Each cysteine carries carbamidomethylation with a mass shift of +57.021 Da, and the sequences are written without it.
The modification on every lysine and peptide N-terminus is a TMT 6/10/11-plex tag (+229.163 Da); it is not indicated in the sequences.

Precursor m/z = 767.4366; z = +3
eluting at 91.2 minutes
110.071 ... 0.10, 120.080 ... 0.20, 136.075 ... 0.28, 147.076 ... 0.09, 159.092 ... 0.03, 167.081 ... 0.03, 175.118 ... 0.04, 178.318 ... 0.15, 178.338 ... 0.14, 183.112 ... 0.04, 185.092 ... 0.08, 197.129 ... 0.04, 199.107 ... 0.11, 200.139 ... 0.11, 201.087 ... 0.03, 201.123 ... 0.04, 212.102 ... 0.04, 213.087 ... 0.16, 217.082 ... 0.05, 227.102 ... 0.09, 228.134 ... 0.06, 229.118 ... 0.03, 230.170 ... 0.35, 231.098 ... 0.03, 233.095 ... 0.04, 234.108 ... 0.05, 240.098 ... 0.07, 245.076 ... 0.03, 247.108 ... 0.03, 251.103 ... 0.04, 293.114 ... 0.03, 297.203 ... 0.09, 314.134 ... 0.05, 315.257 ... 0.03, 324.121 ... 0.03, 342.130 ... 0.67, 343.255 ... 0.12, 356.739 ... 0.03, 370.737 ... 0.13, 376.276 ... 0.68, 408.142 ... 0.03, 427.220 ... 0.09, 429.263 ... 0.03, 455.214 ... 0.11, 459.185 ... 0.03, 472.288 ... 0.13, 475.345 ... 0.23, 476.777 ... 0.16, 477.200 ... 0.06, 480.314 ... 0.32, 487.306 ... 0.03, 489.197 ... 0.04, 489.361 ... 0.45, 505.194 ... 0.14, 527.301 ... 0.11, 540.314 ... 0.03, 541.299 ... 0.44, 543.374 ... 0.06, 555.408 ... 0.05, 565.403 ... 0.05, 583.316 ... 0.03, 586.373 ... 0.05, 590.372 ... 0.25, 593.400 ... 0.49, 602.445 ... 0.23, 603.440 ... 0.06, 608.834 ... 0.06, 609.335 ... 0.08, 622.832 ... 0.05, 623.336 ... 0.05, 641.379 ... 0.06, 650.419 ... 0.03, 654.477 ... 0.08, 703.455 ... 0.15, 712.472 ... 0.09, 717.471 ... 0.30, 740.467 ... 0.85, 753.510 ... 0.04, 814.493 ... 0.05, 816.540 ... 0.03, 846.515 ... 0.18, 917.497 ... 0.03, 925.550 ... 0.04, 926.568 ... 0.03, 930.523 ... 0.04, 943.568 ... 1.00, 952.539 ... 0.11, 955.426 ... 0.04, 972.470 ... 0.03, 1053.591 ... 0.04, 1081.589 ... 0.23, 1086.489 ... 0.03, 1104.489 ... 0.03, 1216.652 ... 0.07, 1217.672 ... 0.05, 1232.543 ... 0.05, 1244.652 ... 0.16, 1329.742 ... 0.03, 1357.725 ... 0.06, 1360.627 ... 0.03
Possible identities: {"LHLFPDEYIPEDILK": 0.99}
Modifications: only the fixed ones; Formula: C104[13C]8H172N20[15N]2O29; Matched intensity: 73%; Backbone bonds with an ion: 13 of 14; Protein: Large ribosomal subunit protein uL13m (MRPL13, Q9BYD1); Species: Homo sapiens; Measured neutral mass: 2299.288 Da
Fragment assignments: imm H = 110.071, imm F = 120.080, imm Y = 136.075, int(PD-28) = 185.092, int(PE-28) = 199.107, int(DI-28) = 201.123, int(PD) = 213.087, int(DE-28) = 217.082, int(PE) = 227.102, int(DI) = 229.118, cleaved tag = 230.170, int(DE) = 245.076, int(EY) = 293.114, b(3)(2+) = 297.203, a(1) = 315.257, int(PDE-18) = 324.121, int(PDE) = 342.130, b(1) = 343.255, b(4)(2+) = 370.737, y(1) = 376.276, int(DEY) = 408.142, int(IPED) = 455.214, y(6)(2+) = 472.288, b(6)(2+) = 476.777, b(2) = 480.314, int(FPDE) = 489.197, y(2) = 489.361, int(PDEY) = 505.194, b(7)(2+) = 541.299, a(3) = 565.403, b(3) = 593.400, y(3) = 602.445, b(8)(2+) = 622.832, b(8)(2+)+i = 623.336, a(4) = 712.472, y(4) = 717.471, b(4) = 740.467, y(5) = 846.515, y(6)-18 = 925.550, y(6) = 943.568, b(6) = 952.539, a(7) = 1053.591, b(7) = 1081.589, a(8) = 1216.652, b(8) = 1244.652

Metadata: The sample was obtained from Homo sapiens. The sample: material: cultured cells. Protein cleavage by trypsin. How were the spectra acquired? On Orbitrap Fusion Lumos, using HCD.